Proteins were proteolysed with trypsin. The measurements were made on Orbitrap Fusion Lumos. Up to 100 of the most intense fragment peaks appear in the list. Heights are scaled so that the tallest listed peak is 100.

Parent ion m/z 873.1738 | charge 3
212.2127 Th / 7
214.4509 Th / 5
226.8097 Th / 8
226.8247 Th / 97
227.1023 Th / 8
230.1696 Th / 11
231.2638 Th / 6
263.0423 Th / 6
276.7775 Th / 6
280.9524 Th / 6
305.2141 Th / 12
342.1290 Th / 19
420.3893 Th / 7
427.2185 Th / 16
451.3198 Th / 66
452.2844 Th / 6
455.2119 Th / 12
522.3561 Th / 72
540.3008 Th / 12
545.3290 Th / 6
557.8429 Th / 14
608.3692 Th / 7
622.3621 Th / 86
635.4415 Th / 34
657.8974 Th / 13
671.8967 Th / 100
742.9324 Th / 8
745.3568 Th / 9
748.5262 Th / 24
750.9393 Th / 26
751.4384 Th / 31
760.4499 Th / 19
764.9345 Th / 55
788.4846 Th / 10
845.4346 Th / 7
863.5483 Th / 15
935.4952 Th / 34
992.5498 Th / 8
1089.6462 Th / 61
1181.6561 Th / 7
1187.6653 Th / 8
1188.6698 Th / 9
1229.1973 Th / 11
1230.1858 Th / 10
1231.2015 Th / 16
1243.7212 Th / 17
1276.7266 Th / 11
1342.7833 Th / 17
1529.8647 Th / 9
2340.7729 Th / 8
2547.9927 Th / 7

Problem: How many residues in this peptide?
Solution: 14 residues long.

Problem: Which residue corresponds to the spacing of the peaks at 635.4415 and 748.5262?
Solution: A difference of 113.0847 is observed; it matches leucine or isoleucine (L/I), residue mass 113.0841.

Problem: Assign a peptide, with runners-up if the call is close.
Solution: (+304.21)-FK(+304.21)TEEVWPEDLLAK(+304.21), probability 99%

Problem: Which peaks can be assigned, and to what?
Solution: 451.3198 y1, 522.3561 y2, 635.4415 y3, 748.5262 y4, 863.5483 y5, 1089.6462 y7, 545.3290 y7²⁺, 452.2844 b1, 557.8429 b4²⁺, 1243.7212 b5, 622.3621 b5²⁺, 1342.7833 b6, 671.8967 b6²⁺, 764.9345 b7²⁺, 935.4952 b10²⁺, 227.1023 PE internal, 342.1290 PED internal, 455.2119 PEDL internal, 305.2141 cleaved tag

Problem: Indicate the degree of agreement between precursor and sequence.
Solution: Error +0.4 ppm vs. calculated m/z 873.1734.

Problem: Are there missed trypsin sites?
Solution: Cleavage did not occur after K2; the total is 1.